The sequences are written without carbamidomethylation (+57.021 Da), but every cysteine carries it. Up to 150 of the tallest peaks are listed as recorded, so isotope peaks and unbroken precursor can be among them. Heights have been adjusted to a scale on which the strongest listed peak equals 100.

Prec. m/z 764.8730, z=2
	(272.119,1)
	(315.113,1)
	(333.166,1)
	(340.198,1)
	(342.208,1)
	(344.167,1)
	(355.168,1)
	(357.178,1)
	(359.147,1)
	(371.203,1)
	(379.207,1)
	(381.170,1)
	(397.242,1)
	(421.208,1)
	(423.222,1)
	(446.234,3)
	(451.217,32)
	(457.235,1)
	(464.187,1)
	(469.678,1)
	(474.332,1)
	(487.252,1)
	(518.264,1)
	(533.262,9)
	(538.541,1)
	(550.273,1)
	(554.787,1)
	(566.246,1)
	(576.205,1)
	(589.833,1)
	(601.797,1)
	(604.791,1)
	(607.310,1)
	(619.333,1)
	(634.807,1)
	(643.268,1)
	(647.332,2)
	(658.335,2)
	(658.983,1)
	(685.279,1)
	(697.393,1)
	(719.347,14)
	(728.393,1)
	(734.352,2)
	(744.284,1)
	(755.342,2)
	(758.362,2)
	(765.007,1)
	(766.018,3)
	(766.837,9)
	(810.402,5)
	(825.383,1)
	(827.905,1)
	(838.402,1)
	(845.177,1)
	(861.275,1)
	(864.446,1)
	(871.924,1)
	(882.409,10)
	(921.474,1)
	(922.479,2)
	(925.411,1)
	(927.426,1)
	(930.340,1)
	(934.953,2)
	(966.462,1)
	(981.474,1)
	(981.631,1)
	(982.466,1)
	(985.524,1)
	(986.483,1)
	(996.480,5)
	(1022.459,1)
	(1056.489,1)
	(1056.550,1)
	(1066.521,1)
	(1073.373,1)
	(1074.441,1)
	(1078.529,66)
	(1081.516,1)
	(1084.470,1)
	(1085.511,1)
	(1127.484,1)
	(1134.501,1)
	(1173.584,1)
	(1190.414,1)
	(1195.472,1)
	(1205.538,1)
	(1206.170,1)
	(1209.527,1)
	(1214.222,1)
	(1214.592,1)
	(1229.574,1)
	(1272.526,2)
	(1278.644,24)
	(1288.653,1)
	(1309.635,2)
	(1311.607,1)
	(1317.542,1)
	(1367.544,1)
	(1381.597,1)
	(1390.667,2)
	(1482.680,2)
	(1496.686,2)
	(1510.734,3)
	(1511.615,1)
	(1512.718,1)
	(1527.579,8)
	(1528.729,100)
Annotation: y(4) = 446.234; y(5) +S = 533.262; y(6) +W = 719.347; y(7) +Y = 882.409; y(8) +V = 981.474; y(9) +P = 1078.529; y(10) +K(+72.02) = 1278.644; b(3) +SYK(+72.02) = 451.217; b(5) +PV = 647.332; b(6) +Y = 810.402; b(7) +W = 996.480; a(3) = 423.222; prec = 1528.729; internal K(+72.02)PV = 397.242
Call: SYK(+72.02)PVYWSPSSR
Certainty: 0.90
PTMs: lactylation on K3 | Monoisotopic mass: 1527.7358 Da | Precursor mass error: -2.8 ppm | Explained intensity: 72% | Bonds covered: 7 of 11 | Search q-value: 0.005 | Protein: Isoleucine--tRNA ligase, mitochondrial (Iars2, Q8BIJ6) | Species: Mus musculus

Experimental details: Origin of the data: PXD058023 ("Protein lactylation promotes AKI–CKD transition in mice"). Sample species: Mus musculus. Recorded for this sample: material: kidney. enzyme=trypsin. Run on timsTOF Pro. These are deconvoluted peaks, so an ion of higher charge, the precursor included, can appear at its 1+ m/z.